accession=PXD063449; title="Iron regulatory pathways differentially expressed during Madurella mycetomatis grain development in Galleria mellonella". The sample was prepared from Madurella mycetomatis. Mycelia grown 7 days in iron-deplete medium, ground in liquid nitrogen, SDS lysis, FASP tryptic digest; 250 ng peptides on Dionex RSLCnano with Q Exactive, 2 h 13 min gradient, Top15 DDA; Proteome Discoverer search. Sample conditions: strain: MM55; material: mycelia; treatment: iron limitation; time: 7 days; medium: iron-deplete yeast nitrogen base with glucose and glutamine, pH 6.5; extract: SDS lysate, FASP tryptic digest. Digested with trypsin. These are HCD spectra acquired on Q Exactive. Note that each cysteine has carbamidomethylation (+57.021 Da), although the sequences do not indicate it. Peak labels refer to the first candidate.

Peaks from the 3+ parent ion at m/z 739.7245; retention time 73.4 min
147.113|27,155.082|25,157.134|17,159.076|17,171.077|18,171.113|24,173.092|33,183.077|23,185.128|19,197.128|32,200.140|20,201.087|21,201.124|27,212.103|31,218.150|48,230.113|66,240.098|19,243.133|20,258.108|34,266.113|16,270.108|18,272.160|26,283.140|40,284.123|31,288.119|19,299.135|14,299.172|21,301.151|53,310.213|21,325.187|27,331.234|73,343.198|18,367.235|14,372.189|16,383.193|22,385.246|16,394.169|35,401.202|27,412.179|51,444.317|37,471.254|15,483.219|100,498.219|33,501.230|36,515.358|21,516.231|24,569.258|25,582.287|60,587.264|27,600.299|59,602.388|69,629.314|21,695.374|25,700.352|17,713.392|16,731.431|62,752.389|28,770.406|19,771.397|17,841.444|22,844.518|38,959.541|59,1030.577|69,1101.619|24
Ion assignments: 483.219 b5-H2O; 331.234 y3; 1030.577 y10; 602.388 y6; 230.113 internal TQ; 731.431 y7; 582.287 b6-H2O; 959.541 y9; 600.299 b6; 301.151 internal ATQ; 412.179 b4-H2O; 218.150 y2; 283.140 internal ATQ-H2O; 844.518 y8; 444.317 y4; 501.230 b5; 258.108 internal AAD; 173.092 a2; 284.123 b3-H2O; 212.103 internal TQ-H2O; 752.389 b8-H2O; 201.124 y2-NH3; 147.113 y1; 401.202 internal LESA; 272.160 internal SAI; 695.374 b7-H2O; 171.113 internal AV; 1101.619 y11; 183.077 b2-H2O; 841.444 b9; 299.172 internal QAV; 515.358 y5; 201.087 b2; 243.133 internal LE; 200.140 y2-H2O; 770.406 b8; 288.119 internal ESA; 185.128 internal AI; 343.198 internal IGAT; 270.108 internal ESA-H2O; 157.134 internal AI-CO; 159.076 internal SA; 713.392 b7; 372.189 internal ATQA; 385.246 internal SAIL
Potential peptides: {"EATQAVIGATSSAADLESAILAK": "almost certain"}
Modified residues: none; Molecular formula: C94H161N25O36; Theoretical neutral mass: 2216.1536 Da; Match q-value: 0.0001; Protein: Saccharopine dehydrogenase [NADP(+), L-glutamate-forming] (MMYC01_204197, A0A175W342); Observed mass: 2216.152 Da; Stretches of unproven order: E1-A2, T3-A5, T10-S12